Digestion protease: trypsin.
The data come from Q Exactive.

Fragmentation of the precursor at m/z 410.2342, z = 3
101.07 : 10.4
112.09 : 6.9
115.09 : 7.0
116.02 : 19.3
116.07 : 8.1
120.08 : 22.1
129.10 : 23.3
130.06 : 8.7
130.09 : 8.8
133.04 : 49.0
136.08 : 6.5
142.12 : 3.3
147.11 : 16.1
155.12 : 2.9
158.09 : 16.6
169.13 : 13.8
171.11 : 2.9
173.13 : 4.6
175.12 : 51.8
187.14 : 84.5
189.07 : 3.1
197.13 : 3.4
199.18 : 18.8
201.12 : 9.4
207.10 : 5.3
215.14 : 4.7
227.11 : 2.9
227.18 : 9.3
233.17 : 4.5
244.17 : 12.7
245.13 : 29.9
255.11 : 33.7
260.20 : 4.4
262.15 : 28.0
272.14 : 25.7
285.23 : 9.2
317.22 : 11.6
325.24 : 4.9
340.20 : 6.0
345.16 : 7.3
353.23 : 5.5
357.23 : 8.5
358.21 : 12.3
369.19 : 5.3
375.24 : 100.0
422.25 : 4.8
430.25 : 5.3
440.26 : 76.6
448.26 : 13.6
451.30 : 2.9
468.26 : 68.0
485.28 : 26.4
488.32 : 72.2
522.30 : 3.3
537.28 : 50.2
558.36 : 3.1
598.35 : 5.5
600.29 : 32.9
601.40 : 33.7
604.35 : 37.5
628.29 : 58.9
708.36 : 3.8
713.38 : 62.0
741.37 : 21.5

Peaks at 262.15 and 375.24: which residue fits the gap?
A difference of 113.09 is observed; it matches leucine or isoleucine (L/I), residue mass 113.08.

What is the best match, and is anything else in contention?
DRPVC(cam)LILSR
Assignment confidence: 99%
Other candidates: none close

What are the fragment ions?
175.12: y1+ | 262.15: y2+ | 375.24: y3+ | 488.32: y4+ | 601.40: y5+ | 272.14: b2+ | 369.19: b3+ | 468.26: b4+ | 628.29: b5+ | 741.37: b6+ | 158.09: y1-NH3+ | 245.13: y2-NH3+ | 357.23: y3-H2O+ | 358.21: y3-NH3+ | 255.11: b2-NH3+ | 440.26: a4+ | 600.29: a5+ | 713.38: a6+ | 169.13: internal-PV-CO | 173.13: internal-LS-CO | 197.13: internal-PV | 199.18: internal-LI-CO | 201.12: internal-LS | 227.18: internal-LI | 353.23: internal-RPV | 112.09: immonium R-NH3 | 133.04: immonium C(cam)

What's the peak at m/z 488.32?
The peak at m/z 488.32 comes from y4+, that is, the last 4 residues (ILSR), charge 1+.

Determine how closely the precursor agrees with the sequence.
Calculated m/z: 410.2325; error: +4.1 ppm.

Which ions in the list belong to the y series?
y1, y2, y3, y4 and y5.